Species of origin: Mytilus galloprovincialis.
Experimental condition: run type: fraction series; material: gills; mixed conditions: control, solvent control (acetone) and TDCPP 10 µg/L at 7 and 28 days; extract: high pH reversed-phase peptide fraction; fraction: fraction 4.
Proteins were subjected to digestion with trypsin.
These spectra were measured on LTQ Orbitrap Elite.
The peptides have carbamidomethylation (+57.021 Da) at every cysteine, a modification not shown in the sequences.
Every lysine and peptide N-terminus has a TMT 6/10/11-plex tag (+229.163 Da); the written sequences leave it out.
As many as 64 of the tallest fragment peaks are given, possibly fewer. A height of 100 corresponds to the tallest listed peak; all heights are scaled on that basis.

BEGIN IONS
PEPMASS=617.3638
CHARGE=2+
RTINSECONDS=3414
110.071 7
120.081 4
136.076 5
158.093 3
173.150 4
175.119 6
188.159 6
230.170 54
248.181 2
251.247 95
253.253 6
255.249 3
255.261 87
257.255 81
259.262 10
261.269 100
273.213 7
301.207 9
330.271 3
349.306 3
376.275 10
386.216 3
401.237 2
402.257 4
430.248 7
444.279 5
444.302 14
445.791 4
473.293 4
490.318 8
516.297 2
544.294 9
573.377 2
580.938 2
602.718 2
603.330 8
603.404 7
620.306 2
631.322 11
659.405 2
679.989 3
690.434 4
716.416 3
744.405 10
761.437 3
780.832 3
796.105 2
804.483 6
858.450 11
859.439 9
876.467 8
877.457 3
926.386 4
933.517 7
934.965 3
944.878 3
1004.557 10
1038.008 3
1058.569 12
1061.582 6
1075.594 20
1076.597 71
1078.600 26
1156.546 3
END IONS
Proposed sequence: AENSLNK (confidence 90%)
Modified residues: only the fixed ones
Molecular formula: C47[13C]8H94N12[15N]2O17
Calculated mass: 1232.7130 Da
Precursor error: +0.0 ppm
Intensity explained: 22%
Backbone bonds with an ion: 6 of 6
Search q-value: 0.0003
Organism: Mytilus galloprovincialis
Measured neutral mass: 1232.713 Da
Peak labels: 230.170 (tag ion), 858.450 (b6), 631.322 (b4), 376.275 (y1), 744.405 (b5), 301.207 (b1), 544.294 (b3), 603.330 (a4), 490.318 (y2), 273.213 (a1), 603.404 (y3), 933.517 (y6), 430.248 (b2), 804.483 (y5), 402.257 (a2), 690.434 (y4), 473.293 (y2-NH3), 716.416 (a5), 516.297 (a3)